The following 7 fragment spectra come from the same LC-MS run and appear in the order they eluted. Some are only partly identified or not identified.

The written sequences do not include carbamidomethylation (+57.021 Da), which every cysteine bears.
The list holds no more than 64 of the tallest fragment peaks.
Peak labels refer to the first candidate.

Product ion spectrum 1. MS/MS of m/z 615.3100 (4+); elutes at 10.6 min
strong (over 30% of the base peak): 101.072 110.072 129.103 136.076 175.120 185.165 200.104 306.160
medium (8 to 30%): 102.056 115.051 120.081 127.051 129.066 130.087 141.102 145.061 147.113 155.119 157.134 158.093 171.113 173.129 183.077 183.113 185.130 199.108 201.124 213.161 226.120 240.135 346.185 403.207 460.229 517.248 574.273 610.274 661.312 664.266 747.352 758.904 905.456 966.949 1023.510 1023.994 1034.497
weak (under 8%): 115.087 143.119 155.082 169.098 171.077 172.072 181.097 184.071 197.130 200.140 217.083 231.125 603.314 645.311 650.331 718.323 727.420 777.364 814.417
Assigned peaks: y1 +R 175.120, y2 +M 306.160, y5 +NED 664.266, y6 +I 777.364, y7 +K 905.456, y8 +E 1034.497, y10^2 +HK 650.331, y15^2 966.949, b2 +VI 213.161, y1-NH3 158.093, a2 185.165, immonium Q 101.072, immonium E 102.056, immonium H 110.072
Best match: VIAQLSECEKHKEKINEDMR as its M+1 isotope
Chance of being right: 0.85
Other contenders: VIAQ[Deamidated]LSECEKHKEKINEDMR (confidence 0.05)
Either deamidation, or the instrument picked a heavier isotope.
Modifications: only the fixed ones | Chemical formula: C102H173N31O35S2

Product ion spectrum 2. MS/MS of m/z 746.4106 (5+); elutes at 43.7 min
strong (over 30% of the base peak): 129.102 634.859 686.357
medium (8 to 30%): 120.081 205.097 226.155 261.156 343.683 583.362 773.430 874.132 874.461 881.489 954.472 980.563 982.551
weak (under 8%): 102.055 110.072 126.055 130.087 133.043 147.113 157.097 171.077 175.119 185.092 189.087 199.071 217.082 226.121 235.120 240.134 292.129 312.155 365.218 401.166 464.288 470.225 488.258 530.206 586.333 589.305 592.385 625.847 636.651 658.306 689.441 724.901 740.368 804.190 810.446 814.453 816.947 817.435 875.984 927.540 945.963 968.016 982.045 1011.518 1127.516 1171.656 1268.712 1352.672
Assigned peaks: y1 +R 175.119, y5 488.258, y6 +T 589.305, y7 +P 686.357, y7^2 343.683, y8 +K 814.453, y9 +L 927.540, y11 +PF 1171.656, y11^2 586.333, y12 +P 1268.712, y12^2 634.859, y18^2 982.045, y24^3 874.132, b2 +FG 205.097, b3 +S 292.129, b8 810.446, b9 +A 881.489, b10 +V 980.563, internal-SP-CO 157.097, internal-SP 185.092, internal-SE-CO 189.087, internal-SE-H2O 199.071, internal-SE 217.082, internal-PK 226.155, internal-PPVA 365.218, internal-PSSE 401.166, internal-PPVAV 464.288, internal-EKPD 470.225, internal-PSSEE 530.206, internal-PPFLK 583.362, internal-PPVAVK 592.385, internal-PSSEEK 658.306, immonium E 102.055, immonium F 120.081, y24^3 M+1 874.461, y18^2 M+1 982.551
Best match: FGSPKPPVAVKPSSEEKPDKEPKPPFLKPTGAGQR
Chance of being right: 0.90
Modifications: none | Chemical formula: C170H271N45O49 | Error: +1.8 ppm

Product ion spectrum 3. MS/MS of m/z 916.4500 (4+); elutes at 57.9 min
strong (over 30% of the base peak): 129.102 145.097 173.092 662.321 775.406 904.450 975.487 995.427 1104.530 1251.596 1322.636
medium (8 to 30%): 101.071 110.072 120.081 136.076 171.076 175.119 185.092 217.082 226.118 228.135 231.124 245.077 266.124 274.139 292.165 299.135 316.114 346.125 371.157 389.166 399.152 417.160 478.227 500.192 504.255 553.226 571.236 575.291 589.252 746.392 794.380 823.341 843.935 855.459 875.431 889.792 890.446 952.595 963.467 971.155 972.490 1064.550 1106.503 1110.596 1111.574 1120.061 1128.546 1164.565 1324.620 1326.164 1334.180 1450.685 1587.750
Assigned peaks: y1 +R 175.119, y4 +NQS 504.255, y5 +A 575.291, y6 +S 662.321, y7 +L 775.406, y8 +E 904.450, y9 +A 975.487, y10 +E 1104.530, y11 +F 1251.596, y12 +A 1322.636, y13 +Q 1450.685, y14 +H 1587.750, y14^2 794.380, y19^2 1064.550, y24^2 1334.180, y24^3 889.792, b2 +TA 173.092, b3 +T 274.139, b4 +D 389.166, b6 +EA 589.252, b9 +YKD 995.427, y17-NH3^2 963.467, y20-NH3^2 1120.061, b4-H2O 371.157, b6-H2O 571.236, a2 145.097, internal-PS 185.092, internal-TD 217.082, internal-NL 228.135, internal-DE 245.077, internal-HQ 266.124, internal-YK 292.165, internal-PSN 299.135, internal-DEA 316.114, internal-TDE 346.125, internal-ATDE 417.160, internal-AYKD 478.227, immonium Q 101.071, immonium H 110.072, immonium F 120.081, immonium Y 136.076
Best match: TATDEAYKDPSNLQGKVQKHQAFEAELSANQSR as its M+1 isotope
Chance of being right: 0.80
Other contenders: TATDEAYKDPSN[Deamidated]LQGKVQKHQAFEAELSANQSR (confidence 0.05)

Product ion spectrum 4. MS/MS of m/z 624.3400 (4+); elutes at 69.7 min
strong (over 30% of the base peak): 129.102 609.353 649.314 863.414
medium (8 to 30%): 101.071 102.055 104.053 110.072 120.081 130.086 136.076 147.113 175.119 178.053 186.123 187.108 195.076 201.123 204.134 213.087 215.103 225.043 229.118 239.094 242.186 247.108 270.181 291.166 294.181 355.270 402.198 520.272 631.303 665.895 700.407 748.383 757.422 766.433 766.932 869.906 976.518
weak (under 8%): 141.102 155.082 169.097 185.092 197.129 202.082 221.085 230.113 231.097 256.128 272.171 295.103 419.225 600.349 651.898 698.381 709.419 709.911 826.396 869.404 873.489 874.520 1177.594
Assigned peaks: y1 +K 147.113, y2 +G 204.134, y3 +S 291.166, y4 +Q 419.225, y5 +T 520.272, y6 +E 649.314, y7 +V 748.383, y8 +D 863.414, b2 +IK 242.186, b3 +I 355.270, b7 874.520, b10^2 +LTE 609.353, b11^2 +I 665.895, b13^2 +SN 766.433, y1-H2O 129.102, y1-NH3 130.086, y2-H2O 186.123, y2-NH3 187.108, y4-NH3 402.198, y6-H2O 631.303, b10-H2O^2 600.349, b12-H2O^2 700.407, b13-H2O^2 757.422, internal-IS 201.123, internal-SN 202.082, internal-TE-H2O 213.087, internal-VD 215.103, internal-VE 229.118, internal-TQ 230.113, internal-TE 231.097, immonium Q 101.071, immonium E 102.055, immonium H 110.072, b13^2 M+1 766.932
Best match: IKIPRHELTEISNVDVETQSGK as its M+1 isotope
Chance of being right: 0.90
Modifications: none | Chemical formula: C107H181N31O37

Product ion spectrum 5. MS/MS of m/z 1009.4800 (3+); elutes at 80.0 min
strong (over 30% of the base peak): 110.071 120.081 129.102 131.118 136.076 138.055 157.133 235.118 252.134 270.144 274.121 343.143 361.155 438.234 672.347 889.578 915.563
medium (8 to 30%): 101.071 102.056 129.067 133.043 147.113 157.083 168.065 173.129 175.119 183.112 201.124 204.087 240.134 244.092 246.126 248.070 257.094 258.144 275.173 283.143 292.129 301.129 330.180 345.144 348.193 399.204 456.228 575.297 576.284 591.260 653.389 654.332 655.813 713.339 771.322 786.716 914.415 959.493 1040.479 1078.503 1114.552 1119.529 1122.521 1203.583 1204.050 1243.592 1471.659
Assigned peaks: y1 +K 147.113, y2 +Q 275.173, y3 +Y 438.234, y4 +H 575.297, y5 +P 672.347, y8 +SSL 959.493, y9 +C 1119.529, y12 +NTH 1471.659, y20^2 1203.583, b2 +LC 274.121, b3 +S 361.155, y1-H2O 129.102, y2-NH3 258.144, b3-H2O 343.143, b4-H2O 456.228, a2 246.126, internal-SL-CO 173.129, internal-SL-H2O 183.112, internal-SL 201.124, internal-PH 235.118, internal-NE 244.092, internal-CS 248.070, internal-YQ 292.129, internal-HY 301.129, internal-SLF-H2O 330.180, internal-TNE 345.144, internal-SLF 348.193, immonium Q 101.071, immonium E 102.056, immonium H 110.071, immonium F 120.081, immonium C(cam) 133.043, immonium Y 136.076
Best match: LCSLFYTNEEVAKNTHCSSLPHYQK
Chance of being right: 0.90
Modifications: only the fixed ones | Chemical formula: C132H200N36O42S2 | Error: +3.9 ppm

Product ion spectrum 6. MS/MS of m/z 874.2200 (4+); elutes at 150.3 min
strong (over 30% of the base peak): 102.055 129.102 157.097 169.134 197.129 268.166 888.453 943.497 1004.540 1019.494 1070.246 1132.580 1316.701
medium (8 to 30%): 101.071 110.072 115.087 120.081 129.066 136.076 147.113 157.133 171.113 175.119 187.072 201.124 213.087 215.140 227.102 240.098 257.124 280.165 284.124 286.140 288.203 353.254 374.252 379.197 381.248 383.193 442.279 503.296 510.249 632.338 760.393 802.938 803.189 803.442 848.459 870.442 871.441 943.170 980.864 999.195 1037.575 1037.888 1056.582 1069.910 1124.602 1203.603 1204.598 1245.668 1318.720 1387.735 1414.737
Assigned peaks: y1 +K 147.113, y3 +RA 374.252, y4 +E 503.296, y5 +E 632.338, y6 +Q 760.393, y7 +Q 888.453, y8 +M 1019.494, y8^2 510.249, y9 +L 1132.580, y10 +L 1245.668, y11 +A 1316.701, y12 +A 1387.735, y24^3 943.170, y25^3 +L 980.864, y26^3 +A 1004.540, y27^3 +V 1037.575, y28^3 +P 1069.910, b2 +VG 157.097, b3 +E 286.140, b4 +P 383.193, b21^2 1124.602, y2-NH3 201.124, y7-H2O 870.442, a2 129.102, internal-PV-CO 169.134, internal-VA 171.113, internal-GE 187.072, internal-PV 197.129, internal-EP 227.102, internal-QQ 257.124, internal-PVA 268.166, internal-GEP 284.124, internal-PVAL 381.248, immonium Q 101.071, immonium E 102.055, y7-H2O M+1 871.441, y24^3 M+1 943.497, y28^3 M+1 1070.246
Best match: VGEPVALSEEERLKLAQQQAALLMQQEERAK as its M+1 isotope
Chance of being right: 0.90
Modifications: none | Chemical formula: C149H254N44O50S

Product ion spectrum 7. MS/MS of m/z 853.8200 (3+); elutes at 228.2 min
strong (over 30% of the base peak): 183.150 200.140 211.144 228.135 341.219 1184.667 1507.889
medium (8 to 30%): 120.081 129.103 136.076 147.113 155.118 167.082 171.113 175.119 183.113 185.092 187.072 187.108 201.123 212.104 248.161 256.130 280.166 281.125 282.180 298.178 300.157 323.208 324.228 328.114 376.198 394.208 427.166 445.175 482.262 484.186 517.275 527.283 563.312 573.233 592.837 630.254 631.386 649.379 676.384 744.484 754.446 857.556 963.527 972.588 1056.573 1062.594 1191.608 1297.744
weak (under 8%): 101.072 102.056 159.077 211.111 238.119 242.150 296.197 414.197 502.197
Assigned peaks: y1 +K 147.113, y5 631.386, y7 +IL 857.556, y8 +D 972.588, y10 +PD 1184.667, y10^2 592.837, y11 +L 1297.744, y11^2 649.379, y13 +PL 1507.889, y13^2 754.446, b2 +NL 228.135, b3 +L 341.219, b5 +GE 527.283, y1-H2O 129.103, b2-NH3 211.111, b3-H2O 323.208, a2 200.140, internal-GE-CO 159.077, internal-PS-H2O 167.082, internal-LG 171.113, internal-SI-H2O 183.113, internal-IP-CO 183.150, internal-PS 185.092, internal-GE 187.072, internal-SI 201.123, internal-IP 211.144, internal-QI 242.150, internal-PSI-H2O 280.166, internal-PSI 298.178, internal-LGE 300.157, internal-IPL 324.228, internal-PDD 328.114, immonium Q 101.072, immonium E 102.056
Best match: NLLGELN[Deamidated]PSIPLLPDDILSQIRK
Chance of being right: 0.85
Other contenders: NLLGELNPSIPLLPDDILSQIRK as its M+1 isotope (confidence 0.10)
Either deamidation, or the instrument picked a heavier isotope.
Modifications: deamidation on N7 | Chemical formula: C115H195N29O36 | Error: +2.4 ppm

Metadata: The sample is from Homo sapiens. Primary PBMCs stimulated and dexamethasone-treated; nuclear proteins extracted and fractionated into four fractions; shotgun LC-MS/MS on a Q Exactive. Sample conditions: material: peripheral blood mononuclear cells; treatment: inflammatory stimulation plus dexamethasone; extract: nuclear proteins; method: Q Exactive LC-MS/MS. Protein cleavage by trypsin. Fragmentation | HCD.